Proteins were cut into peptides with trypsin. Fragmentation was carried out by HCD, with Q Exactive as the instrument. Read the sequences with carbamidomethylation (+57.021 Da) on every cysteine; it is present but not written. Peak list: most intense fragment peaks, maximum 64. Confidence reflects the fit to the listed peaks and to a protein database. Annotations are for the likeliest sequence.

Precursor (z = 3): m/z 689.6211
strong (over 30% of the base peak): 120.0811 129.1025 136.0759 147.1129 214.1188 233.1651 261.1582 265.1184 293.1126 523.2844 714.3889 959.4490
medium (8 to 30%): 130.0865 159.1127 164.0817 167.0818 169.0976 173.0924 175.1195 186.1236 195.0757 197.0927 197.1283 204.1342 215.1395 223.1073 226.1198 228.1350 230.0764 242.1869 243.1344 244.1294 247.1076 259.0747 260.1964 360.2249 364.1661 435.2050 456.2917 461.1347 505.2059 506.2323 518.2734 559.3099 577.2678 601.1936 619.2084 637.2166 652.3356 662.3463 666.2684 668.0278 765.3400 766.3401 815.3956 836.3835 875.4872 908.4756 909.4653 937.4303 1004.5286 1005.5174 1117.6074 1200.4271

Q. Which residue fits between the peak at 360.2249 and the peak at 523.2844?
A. The spacing of 163.0595 matches tyrosine (Y), whose residue mass is 163.0633.

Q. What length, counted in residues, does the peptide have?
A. 18 residues in total.

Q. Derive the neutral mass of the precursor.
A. Result 2065.841 Da; calc: (m/z − 1.00728) × 3.

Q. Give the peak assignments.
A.
147.1129 → y1 +K
261.1582 → y2 +N
360.2249 → y3 +V
523.2844 → y4 +Y
652.3356 → y5 +E
815.3956 → y6 +Y
959.4490 → y8 +GS
766.3401 → y13^2+
637.2166 → b6
129.1025 → y1-H2O
130.0865 → y1-NH3
244.1294 → y2-NH3
259.0747 → b2-H2O
461.1347 → b4-H2O
619.2084 → b6-H2O
136.0759 → Y immonium

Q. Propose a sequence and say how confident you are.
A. {"EM(ox)DSGTLNDEGSYEYVNK": 0.99}

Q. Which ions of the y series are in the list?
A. y1, y2, y3, y4, y5, y6, y8 and y13.

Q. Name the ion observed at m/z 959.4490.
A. m/z 959.4490 is identified as y8, representing the last 8 residues (GSYEYVNK), charge 1+.

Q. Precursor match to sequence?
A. Calc. m/z 689.6214, error -0.4 ppm.

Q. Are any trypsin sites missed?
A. No, none.